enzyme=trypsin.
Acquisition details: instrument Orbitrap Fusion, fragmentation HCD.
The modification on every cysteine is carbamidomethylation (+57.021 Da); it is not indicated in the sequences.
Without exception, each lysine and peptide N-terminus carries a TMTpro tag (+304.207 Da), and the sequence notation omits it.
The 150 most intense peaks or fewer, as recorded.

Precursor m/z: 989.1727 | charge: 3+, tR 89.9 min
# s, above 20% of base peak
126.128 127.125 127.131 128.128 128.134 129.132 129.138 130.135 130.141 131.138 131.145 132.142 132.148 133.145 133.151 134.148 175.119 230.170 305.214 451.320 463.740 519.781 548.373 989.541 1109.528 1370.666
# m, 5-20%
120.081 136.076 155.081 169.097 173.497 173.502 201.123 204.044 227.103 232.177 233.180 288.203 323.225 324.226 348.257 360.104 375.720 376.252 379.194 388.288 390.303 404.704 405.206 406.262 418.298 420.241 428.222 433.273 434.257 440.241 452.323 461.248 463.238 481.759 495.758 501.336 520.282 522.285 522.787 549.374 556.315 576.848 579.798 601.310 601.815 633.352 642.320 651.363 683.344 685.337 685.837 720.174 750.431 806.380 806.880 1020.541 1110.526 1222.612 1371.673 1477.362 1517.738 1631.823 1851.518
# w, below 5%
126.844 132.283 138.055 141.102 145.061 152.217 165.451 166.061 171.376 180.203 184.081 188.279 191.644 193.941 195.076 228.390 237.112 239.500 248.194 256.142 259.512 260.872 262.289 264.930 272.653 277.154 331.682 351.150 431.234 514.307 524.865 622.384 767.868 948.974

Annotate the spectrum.
immonium F at 120.08; reporter at 126.13; reporter at 127.13; reporter at 127.13; reporter at 128.13; reporter at 128.13; reporter at 129.13; reporter at 129.14; reporter at 130.14; reporter at 130.14; reporter at 131.14; reporter at 131.15; reporter at 132.14; reporter at 132.15; reporter at 133.15; reporter at 133.15; reporter at 134.15; y1+ at 175.12; whole tag at 305.21; internal EDD at 360.10; b1+ at 406.26; y5++ at 522.29; y5++ isotope at 522.79; y6++ at 579.80; b4-H2O+ at 633.35; b4+ at 651.36; y8++ at 685.84; b5+ at 750.43; b8+ at 1109.53; b8+ isotope at 1110.53; b9+ at 1222.61; y8+ at 1370.67; y8+ isotope at 1371.67; y9+ at 1517.74

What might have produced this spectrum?
TSGTVEDDLIIFPDDCEFKR [0.99]

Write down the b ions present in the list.
b1, b4, b5, b8 and b9.

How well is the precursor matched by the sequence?
Using the theoretical m/z of 989.1751, one obtains an error of -2.5 ppm.